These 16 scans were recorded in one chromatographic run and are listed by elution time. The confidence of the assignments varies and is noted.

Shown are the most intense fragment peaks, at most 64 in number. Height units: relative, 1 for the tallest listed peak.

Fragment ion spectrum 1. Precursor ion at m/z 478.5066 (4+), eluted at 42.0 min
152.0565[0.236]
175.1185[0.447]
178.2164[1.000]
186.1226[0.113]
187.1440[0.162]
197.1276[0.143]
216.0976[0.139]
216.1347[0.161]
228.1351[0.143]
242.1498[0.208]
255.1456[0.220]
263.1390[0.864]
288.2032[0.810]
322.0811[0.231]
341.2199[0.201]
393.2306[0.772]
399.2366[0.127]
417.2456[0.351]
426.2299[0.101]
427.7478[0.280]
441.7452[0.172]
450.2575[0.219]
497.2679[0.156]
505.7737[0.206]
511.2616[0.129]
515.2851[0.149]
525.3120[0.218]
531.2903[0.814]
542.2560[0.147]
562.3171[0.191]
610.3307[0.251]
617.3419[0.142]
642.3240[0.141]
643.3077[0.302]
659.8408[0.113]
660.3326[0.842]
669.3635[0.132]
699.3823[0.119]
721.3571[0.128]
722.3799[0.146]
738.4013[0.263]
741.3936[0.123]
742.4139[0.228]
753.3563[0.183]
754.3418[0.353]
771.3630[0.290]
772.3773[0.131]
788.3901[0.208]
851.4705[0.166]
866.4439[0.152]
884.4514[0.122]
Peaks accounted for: 175.1185 -> y1, 216.1347 -> internal SK, 228.1351 -> internal VQ, 242.1498 -> internal QL, 255.1456 -> b3-H2O, 288.2032 -> y2, 341.2199 -> internal VQL, 399.2366 -> y3-H2O, 417.2456 -> y3, 441.7452 -> b8++, 505.7737 -> b9++, 511.2616 -> internal PGK[GG]N, 525.3120 -> internal KPGK[GG], 531.2903 -> y4, 562.3171 -> b10++, 610.3307 -> internal PGK[GG]NV, 617.3419 -> b11-H2O++, 642.3240 -> y5-H2O, 643.3077 -> y5-NH3, 660.3326 -> y5, 669.3635 -> b6, 771.3630 -> y6-NH3, 788.3901 -> y6, 884.4514 -> y7-NH3
Ranked matches:
  GSKPGK[GG]NVQLQENEIR [85%]
  GSK[GG]PGKNVQLQENEIR [15%]
Positional isomers that this scan does not fully resolve.
Mass error: +0.2 ppm
Cleavages seen: 9 of 15

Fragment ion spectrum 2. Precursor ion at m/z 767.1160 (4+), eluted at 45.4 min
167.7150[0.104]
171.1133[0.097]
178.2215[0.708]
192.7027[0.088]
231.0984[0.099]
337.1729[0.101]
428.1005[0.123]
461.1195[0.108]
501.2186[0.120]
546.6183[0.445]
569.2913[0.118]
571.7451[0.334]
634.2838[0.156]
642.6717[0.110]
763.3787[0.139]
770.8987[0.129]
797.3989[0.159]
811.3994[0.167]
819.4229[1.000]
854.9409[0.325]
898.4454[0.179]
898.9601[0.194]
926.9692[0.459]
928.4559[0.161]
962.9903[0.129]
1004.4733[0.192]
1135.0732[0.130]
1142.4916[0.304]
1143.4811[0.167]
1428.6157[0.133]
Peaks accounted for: 461.1195 -> internal DDDD, 546.6183 -> y14+++, 569.2913 -> b5, 571.7451 -> b10++, 770.8987 -> y13++, 797.3989 -> b7, 819.4229 -> y14++, 854.9409 -> y15++, 898.4454 -> y16++, 926.9692 -> y17++, 1142.4916 -> b10, 1428.6157 -> b14
Ranked matches:
  KPEDVLDDDDAGSAPLK[GG]SSGQHQNDKGK [35%]
  KPEDVLDDDDAGSAPLKSSGQHQNDK[GG]GK [35%]
  KPEDVLDDDDAGSAPLKSSGQHQNDKGK[GG] [15%]
Positional isomers that this scan does not fully resolve.

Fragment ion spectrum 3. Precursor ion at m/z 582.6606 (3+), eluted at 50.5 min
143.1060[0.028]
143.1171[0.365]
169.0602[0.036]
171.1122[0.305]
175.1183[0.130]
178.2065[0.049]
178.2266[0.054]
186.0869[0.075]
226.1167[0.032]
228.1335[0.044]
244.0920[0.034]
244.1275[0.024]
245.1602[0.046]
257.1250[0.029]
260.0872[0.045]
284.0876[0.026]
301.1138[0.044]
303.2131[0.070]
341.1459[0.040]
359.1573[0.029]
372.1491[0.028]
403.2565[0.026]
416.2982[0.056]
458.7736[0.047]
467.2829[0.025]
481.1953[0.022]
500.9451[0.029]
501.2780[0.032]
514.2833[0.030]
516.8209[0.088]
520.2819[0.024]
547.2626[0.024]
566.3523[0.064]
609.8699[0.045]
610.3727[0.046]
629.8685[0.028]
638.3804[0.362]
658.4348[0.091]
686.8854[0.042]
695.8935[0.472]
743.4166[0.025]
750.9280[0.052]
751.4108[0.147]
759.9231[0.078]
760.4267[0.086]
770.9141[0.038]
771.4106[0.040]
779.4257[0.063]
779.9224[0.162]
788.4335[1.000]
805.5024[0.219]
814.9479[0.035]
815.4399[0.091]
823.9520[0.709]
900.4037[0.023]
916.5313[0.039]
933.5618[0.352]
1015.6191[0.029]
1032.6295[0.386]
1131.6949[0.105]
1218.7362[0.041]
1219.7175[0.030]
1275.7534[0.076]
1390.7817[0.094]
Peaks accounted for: 143.1171 -> a2, 171.1122 -> b2, 175.1183 -> y1, 186.0869 -> internal GQ, 226.1167 -> internal GSV-H2O, 228.1335 -> b3, 244.0920 -> internal QD, 244.1275 -> internal GSV, 257.1250 -> internal AGQ, 260.0872 -> internal DGS, 301.1138 -> internal GQD, 303.2131 -> y2, 359.1573 -> internal DGSV, 372.1491 -> internal AGQD, 403.2565 -> y5++, 416.2982 -> y3, 458.7736 -> y6-NH3++, 467.2829 -> y6++, 516.8209 -> y7++, 566.3523 -> y8++, 609.8699 -> y9++, 610.3727 -> y9++ iso1, 629.8685 -> y10-NH3++, 638.3804 -> y10++, 658.4348 -> y4, 686.8854 -> y11-H2O++, 695.8935 -> y11++, 751.4108 -> y12-NH3++, 759.9231 -> y12++, 760.4267 -> y12++ iso1, 779.4257 -> y13-H2O++, 779.9224 -> y13-NH3++, 788.4335 -> y13++, 805.5024 -> y5, 814.9479 -> y14-H2O++, 815.4399 -> y14-NH3++, 823.9520 -> y14++, 916.5313 -> y6-NH3, 933.5618 -> y6, 1032.6295 -> y7, 1131.6949 -> y8, 1218.7362 -> y9, 1275.7534 -> y10, 1390.7817 -> y11
Ranked matches:
  VAGQDGSVVQFK[GG]IKR [99%]
Mass error: +0.9 ppm
Cleavages seen: 14 of 14

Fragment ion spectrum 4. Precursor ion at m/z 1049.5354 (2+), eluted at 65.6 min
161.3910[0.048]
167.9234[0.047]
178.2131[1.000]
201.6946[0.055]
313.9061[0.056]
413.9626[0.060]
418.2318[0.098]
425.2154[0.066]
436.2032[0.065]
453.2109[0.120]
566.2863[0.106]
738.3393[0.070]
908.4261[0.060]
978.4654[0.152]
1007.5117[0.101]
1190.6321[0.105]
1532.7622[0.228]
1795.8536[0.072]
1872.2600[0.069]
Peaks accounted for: 418.2318 -> y4, 425.2154 -> a4, 453.2109 -> b4, 566.2863 -> b5, 738.3393 -> b7, 978.4654 -> y8, 1007.5117 -> b10, 1190.6321 -> y10, 1532.7622 -> y14, 1795.8536 -> b16
Ranked matches:
  DLSHIGDAVVISC[Carbamidomethyl]AK[GG]DGVK [90%]
Mass error: +1.8 ppm
Cleavages seen: 8 of 18

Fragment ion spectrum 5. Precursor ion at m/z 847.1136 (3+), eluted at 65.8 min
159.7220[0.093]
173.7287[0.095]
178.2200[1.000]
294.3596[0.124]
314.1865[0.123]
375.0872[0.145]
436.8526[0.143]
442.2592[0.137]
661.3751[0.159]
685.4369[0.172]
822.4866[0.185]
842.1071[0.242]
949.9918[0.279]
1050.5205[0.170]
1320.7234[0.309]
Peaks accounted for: 314.1865 -> b2, 685.4369 -> y6, 822.4866 -> y7, 1320.7234 -> y11
Ranked matches:
  K[GG]ALEEAGFKMPC[Carbamidomethyl]QLHQVIVAR [40%]
  KALEEAGFK[GG]MPC[Carbamidomethyl]QLHQVIVAR [20%]
Positional isomers that this scan does not fully resolve.

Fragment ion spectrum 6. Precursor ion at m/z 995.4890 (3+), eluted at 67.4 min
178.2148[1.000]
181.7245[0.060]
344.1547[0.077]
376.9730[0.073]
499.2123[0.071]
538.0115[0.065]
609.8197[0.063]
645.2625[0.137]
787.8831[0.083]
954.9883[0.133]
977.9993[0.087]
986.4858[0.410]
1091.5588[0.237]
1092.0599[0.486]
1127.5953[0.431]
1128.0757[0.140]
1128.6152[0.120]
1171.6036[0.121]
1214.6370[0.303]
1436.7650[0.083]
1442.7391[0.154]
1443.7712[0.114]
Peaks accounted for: 344.1547 -> internal SGAQ, 499.2123 -> b6-H2O, 986.4858 -> y17++, 1091.5588 -> y19++, 1092.0599 -> y19++ iso1, 1127.5953 -> y9, 1214.6370 -> y10, 1442.7391 -> y12
Ranked matches:
  ATESGAQSAPLPM[Oxidation]EGVDISPK[GG]QDEGVLK [55%]

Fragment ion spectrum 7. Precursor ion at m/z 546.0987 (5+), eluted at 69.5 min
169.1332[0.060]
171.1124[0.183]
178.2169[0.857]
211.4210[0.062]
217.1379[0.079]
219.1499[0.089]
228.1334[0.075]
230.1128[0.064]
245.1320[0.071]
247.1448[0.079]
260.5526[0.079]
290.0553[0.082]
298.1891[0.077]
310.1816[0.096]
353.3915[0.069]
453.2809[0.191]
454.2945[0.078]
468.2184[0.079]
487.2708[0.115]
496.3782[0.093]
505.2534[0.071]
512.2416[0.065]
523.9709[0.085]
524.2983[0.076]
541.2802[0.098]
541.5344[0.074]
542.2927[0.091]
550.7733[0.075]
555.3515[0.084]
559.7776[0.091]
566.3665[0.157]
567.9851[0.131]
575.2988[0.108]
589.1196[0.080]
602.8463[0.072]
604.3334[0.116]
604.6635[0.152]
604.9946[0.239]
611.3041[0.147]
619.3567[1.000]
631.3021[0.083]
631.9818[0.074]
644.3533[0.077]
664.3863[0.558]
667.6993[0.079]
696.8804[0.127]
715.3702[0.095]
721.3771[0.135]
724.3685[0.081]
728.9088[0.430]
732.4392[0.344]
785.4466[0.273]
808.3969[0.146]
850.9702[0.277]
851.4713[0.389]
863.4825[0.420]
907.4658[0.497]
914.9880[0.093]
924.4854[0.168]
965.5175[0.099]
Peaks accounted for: 453.2809 -> b5, 505.2534 -> b10-NH3++, 523.9709 -> y12+++, 541.2802 -> internal PVIC[Carbamidomethyl]A, 555.3515 -> y8++, 566.3665 -> b6, 664.3863 -> y10++, 667.6993 -> y16+++, 728.9088 -> y11++, 785.4466 -> y12++, 850.9702 -> y13++, 851.4713 -> b22+++, 914.9880 -> y14++, 965.5175 -> y15++
Ranked matches:
  AGKPVIC[Carbamidomethyl]ATQMLESMIKK[GG]PRPTR [50%]
  AGKPVIC[Carbamidomethyl]ATQMLESMIK[GG]KPRPTR [50%]
Positional isomers that this scan does not fully resolve.

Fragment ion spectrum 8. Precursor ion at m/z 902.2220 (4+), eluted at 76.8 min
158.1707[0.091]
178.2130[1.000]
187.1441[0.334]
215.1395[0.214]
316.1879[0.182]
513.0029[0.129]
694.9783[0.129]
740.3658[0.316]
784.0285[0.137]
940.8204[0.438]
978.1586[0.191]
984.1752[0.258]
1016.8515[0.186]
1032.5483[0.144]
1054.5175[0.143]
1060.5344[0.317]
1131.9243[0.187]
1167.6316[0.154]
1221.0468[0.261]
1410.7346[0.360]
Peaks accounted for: 187.1441 -> a2, 215.1395 -> b2, 316.1879 -> b3, 740.3658 -> y6, 940.8204 -> y24+++, 1016.8515 -> y26+++, 1032.5483 -> y17++, 1167.6316 -> y10, 1410.7346 -> y24++
Ranked matches:
  TITLEVEPSDTIENVK[GG]AKIQDKEGIPPDQQR [25%]
  TITLEVEPSDTIENVKAK[GG]IQDKEGIPPDQQR [25%]
  TITLEVEPSDTIENVKAKIQDK[GG]EGIPPDQQR [10%]
Positional isomers that this scan does not fully resolve.

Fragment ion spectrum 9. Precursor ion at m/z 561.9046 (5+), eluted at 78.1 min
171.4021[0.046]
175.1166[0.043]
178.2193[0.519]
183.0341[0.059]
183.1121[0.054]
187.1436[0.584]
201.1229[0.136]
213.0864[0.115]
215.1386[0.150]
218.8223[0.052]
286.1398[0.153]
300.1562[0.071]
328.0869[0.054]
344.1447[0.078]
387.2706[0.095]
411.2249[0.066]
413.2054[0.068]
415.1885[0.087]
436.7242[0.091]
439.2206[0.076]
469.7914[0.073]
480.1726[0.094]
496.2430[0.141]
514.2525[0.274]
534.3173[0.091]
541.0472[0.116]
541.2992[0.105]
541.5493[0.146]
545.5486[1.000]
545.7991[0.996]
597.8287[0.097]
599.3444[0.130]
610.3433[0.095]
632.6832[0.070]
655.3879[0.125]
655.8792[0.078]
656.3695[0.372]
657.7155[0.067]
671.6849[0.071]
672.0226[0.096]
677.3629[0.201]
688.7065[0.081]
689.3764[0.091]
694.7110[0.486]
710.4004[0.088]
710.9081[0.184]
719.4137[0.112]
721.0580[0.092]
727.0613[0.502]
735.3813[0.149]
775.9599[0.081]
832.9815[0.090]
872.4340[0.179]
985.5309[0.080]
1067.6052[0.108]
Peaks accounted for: 201.1229 -> a2, 286.1398 -> internal DIG, 344.1447 -> b3, 436.7242 -> y6++, 439.2206 -> b4-H2O, 496.2430 -> b5-H2O, 514.2525 -> b5, 632.6832 -> y15+++, 656.3695 -> y16+++, 694.7110 -> y17+++, 727.0613 -> y18+++, 735.3813 -> y5, 872.4340 -> y6, 985.5309 -> y7
Ranked matches:
  EVDIGIPDATGRLEILQIHTK[GG]NMK [90%]
Mass error: +0.4 ppm
Cleavages seen: 9 of 23

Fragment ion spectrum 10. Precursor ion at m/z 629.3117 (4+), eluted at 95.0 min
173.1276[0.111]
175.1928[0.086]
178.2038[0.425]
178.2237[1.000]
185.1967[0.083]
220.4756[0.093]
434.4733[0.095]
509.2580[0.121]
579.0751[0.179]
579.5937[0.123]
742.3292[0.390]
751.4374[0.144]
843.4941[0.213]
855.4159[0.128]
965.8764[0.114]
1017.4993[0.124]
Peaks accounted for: 509.2580 -> b9++, 742.3292 -> y6, 855.4159 -> y7, 1017.4993 -> b9
Ranked matches:
  LAK[GG]AAFDDAIAELDTLSEESYK [60%]

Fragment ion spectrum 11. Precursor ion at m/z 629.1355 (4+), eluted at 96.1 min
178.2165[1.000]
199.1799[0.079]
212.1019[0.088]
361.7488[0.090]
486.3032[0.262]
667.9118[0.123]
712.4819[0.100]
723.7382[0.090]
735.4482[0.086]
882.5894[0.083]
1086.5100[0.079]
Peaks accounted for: 199.1799 -> a2, 486.3032 -> y3, 667.9118 -> y11++, 712.4819 -> y5, 882.5894 -> y7
Ranked matches:
  LLGGVTIAQGGVLPNIQAVLLPK[GG]K [50%]
  LLGGVTIAQGGVLPNIQAVLLPKK[GG] [5%]
Positional isomers that this scan does not fully resolve.

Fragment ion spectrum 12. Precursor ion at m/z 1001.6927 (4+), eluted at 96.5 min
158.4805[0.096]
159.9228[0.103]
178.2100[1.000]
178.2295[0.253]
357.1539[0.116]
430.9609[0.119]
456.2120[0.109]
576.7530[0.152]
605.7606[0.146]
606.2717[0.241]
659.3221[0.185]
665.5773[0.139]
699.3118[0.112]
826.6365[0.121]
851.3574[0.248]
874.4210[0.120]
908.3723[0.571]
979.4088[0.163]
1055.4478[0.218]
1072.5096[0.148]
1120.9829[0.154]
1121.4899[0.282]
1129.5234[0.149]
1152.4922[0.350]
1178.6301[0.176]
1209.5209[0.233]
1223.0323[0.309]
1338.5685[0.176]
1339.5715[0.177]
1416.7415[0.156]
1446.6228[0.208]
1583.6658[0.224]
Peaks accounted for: 357.1539 -> b4-H2O, 576.7530 -> y11++, 606.2717 -> y5, 659.3221 -> b7, 699.3118 -> b8-NH3, 851.3574 -> y8, 908.3723 -> y9, 1055.4478 -> y10, 1072.5096 -> b12, 1120.9829 -> y21++, 1121.4899 -> y21++ iso1, 1129.5234 -> b13, 1152.4922 -> y11, 1209.5209 -> y12, 1223.0323 -> y23++, 1338.5685 -> y13, 1339.5715 -> y13 iso1, 1446.6228 -> b16, 1583.6658 -> y16
Ranked matches:
  GIGM[Oxidation]GNIGPAGMGMEGIGFGINK[GG]MGGMEGPFGGGMENMGR [90%]
Mass error: -0.5 ppm
Cleavages seen: 14 of 39

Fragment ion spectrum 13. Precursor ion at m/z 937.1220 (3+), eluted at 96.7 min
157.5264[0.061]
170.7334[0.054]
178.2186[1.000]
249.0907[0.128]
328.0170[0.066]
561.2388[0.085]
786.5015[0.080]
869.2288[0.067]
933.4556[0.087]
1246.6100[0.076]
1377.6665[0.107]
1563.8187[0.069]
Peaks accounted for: 249.0907 -> b2, 933.4556 -> y9, 1246.6100 -> y11, 1377.6665 -> y12
Ranked matches:
  M[Oxidation]TLADDVTLDDLIMAK[GG]DDLSGADIK [60%]

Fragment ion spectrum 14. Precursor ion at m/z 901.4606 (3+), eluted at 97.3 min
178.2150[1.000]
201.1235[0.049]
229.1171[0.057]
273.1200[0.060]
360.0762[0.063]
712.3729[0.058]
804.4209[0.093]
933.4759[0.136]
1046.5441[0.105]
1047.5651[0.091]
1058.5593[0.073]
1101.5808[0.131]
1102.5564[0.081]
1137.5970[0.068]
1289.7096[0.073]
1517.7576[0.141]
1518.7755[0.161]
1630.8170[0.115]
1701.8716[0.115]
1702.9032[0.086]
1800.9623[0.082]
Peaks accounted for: 201.1235 -> a2, 229.1171 -> b2, 273.1200 -> internal NSA, 804.4209 -> y7, 933.4759 -> y8, 1046.5441 -> y9, 1101.5808 -> y20++, 1517.7576 -> y12, 1630.8170 -> y13, 1701.8716 -> y14, 1800.9623 -> y15
Ranked matches:
  LDNSASGASVVAIDNK[GG]IEQAMDLVK [90%]
Mass error: +0.3 ppm
Cleavages seen: 9 of 24

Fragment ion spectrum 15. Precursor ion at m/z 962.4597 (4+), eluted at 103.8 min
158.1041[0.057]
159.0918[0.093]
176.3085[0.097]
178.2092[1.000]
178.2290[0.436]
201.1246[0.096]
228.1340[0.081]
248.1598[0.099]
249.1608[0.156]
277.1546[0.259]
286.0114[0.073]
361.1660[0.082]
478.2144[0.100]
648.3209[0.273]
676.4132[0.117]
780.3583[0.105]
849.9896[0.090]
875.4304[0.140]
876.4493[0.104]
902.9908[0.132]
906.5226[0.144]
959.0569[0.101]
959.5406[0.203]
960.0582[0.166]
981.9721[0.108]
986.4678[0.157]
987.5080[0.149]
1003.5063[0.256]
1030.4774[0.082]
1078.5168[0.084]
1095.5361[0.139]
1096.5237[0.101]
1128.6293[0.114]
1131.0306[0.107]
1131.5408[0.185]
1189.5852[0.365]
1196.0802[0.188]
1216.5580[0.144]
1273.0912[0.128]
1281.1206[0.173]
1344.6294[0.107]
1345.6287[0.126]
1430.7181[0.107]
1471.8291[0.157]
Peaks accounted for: 159.0918 -> imm(W), 248.1598 -> y2, 249.1608 -> a2, 277.1546 -> b2, 478.2144 -> y4, 648.3209 -> y6, 875.4304 -> y8, 986.4678 -> y9-NH3, 1003.5063 -> y9, 1095.5361 -> y17++, 1131.0306 -> y18++, 1131.5408 -> y18++ iso1, 1189.5852 -> y10, 1216.5580 -> b11, 1273.0912 -> b22++, 1344.6294 -> b13, 1345.6287 -> b13 iso1, 1430.7181 -> y12
Ranked matches:
  LYVTYFGGDEAAGLEADLEC[Carbamidomethyl]K[GG]QIWQNLGLDDTK [90%]
Mass error: +0.1 ppm
Cleavages seen: 13 of 32

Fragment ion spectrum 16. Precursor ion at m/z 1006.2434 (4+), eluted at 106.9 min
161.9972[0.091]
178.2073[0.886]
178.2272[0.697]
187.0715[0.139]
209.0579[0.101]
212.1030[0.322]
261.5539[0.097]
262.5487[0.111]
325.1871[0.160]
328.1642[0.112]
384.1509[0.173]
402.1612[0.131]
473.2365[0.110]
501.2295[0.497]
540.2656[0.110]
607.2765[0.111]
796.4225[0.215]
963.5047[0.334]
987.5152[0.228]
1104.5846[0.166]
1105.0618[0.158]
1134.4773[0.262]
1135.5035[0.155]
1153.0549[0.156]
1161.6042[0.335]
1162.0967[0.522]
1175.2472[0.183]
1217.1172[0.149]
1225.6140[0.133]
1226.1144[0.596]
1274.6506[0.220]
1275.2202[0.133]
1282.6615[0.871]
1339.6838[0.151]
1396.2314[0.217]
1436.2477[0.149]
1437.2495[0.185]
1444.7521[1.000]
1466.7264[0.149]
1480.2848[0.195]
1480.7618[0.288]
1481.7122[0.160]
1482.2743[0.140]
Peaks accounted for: 187.0715 -> b2, 212.1030 -> internal PN, 325.1871 -> internal PNI, 384.1509 -> b4-H2O, 402.1612 -> b4, 473.2365 -> a5, 501.2295 -> b5, 540.2656 -> y4, 796.4225 -> y7, 963.5047 -> y25+++, 987.5152 -> y17-H2O++, 1104.5846 -> y19++, 1134.4773 -> b12, 1161.6042 -> y20++, 1162.0967 -> y20++ iso1, 1217.1172 -> y21-H2O++, 1226.1144 -> y21++, 1282.6615 -> y22++, 1396.2314 -> y24++, 1436.2477 -> y25-NH3++, 1444.7521 -> y25++, 1466.7264 -> y12, 1480.2848 -> y26++
Ranked matches:
  DATNVGDEGGFAPNILENSEALELVK[GG]EAIDKAGYTEK [85%]
Mass error: +0.1 ppm
Cleavages seen: 13 of 36

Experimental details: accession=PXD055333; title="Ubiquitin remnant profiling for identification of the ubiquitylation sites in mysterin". The biological material was derived from Homo sapiens. The study maps ubiquitylation sites in the ubiquitin ligase mysterin by ubiquitin remnant (K-ε-GG) profiling. HEK293T cells transiently expressed FLAG-tagged wild-type mysterin or its RING finger, RZ finger, ATPase, or combined mutants, or an empty mock control, each in duplicate. Experimental condition: strain: HEK293T; material: cells; genotype: mysterin wild type overexpression; extract: K-ε-GG ubiquitin remnant peptide enrichment. The proteins were cleaved with trypsin. Recorded with HCD fragmentation (instrument: Orbitrap Fusion Lumos).